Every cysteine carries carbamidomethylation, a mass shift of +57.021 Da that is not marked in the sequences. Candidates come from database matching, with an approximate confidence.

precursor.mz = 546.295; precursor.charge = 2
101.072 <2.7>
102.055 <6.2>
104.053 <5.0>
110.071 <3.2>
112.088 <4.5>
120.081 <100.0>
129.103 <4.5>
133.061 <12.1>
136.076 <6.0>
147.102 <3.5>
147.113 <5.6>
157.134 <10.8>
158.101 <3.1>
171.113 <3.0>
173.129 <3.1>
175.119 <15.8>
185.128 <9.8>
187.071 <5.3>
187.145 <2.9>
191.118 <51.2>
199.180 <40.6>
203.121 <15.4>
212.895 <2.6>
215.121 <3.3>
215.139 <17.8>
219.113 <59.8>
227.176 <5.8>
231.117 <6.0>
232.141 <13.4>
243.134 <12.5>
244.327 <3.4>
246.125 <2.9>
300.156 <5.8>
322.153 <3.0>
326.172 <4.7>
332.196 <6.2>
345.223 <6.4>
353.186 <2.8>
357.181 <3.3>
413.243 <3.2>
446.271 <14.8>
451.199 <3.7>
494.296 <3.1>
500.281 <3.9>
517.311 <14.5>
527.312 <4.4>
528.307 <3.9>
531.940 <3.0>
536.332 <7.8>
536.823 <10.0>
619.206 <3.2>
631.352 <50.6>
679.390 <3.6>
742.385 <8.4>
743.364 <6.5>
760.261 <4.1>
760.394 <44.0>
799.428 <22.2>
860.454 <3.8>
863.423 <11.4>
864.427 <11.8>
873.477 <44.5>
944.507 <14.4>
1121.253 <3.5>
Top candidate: FALENATLGR
P(correct): 99%
Modified residues: none
Calculated monoisotopic mass: 1090.5771 Da
Share of listed intensity explained: 68%
Bond coverage: 9 of 9
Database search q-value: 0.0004
Precursor neutral mass: 1090.575 Da
Order not shown by the fragments: none
Assignments: 102.055 imm. E, 112.088 imm. R-NH3, 120.081 imm. F, 157.134 internal AL-CO, 171.113 internal LG, 175.119 y1+, 185.128 internal AL, 187.145 internal TL-CO, 191.118 a2+, 215.139 internal TL, 219.113 b2+, 232.141 y2+, 243.134 internal LE, 332.196 b3+, 345.223 y3+, 446.271 y4+, 500.281 y5-NH3+, 517.311 y5+, 631.352 y6+, 742.385 y7-H2O+, 743.364 y7-NH3+, 760.394 y7+, 860.454 b8+, 873.477 y8+, 944.507 y9+

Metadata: The proteins were cleaved with trypsin. Fragmentation by HCD; spectra measured on Q Exactive HF.